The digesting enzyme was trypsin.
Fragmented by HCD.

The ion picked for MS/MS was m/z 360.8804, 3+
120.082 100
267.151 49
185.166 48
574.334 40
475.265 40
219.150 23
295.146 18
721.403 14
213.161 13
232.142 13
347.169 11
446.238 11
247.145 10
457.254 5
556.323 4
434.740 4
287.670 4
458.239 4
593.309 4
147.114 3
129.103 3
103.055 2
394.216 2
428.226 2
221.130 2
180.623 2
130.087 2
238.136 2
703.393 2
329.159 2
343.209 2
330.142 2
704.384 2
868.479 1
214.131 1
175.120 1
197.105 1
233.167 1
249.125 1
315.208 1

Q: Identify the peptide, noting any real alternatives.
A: LVFFVN[Deamidated]GRK (0.99)

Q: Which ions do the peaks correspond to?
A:
120.082	immonium F
129.103	y1-H2O
130.087	y1-NH3
147.114	y1
180.623	y3++
185.166	a2
213.161	b2
214.131	GR internal
219.150	VF-CO internal
238.136	y4++
247.145	VF internal
267.151	FF-CO internal
287.670	y5++
295.146	FF internal
329.159	N[Deamidated]GR internal
343.209	y3-NH3
394.216	VFF internal
428.226	VN[Deamidated]GR internal
434.740	y7++
457.254	y4-H2O
458.239	y4-NH3
475.265	y4
574.334	y5
721.403	b6
868.479	y7

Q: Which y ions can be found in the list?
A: y1, y3, y4, y5 and y7.

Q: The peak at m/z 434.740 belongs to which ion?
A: m/z 434.740 is due to y7++, that is, the last 7 residues (FFVNGRK), charge 2+.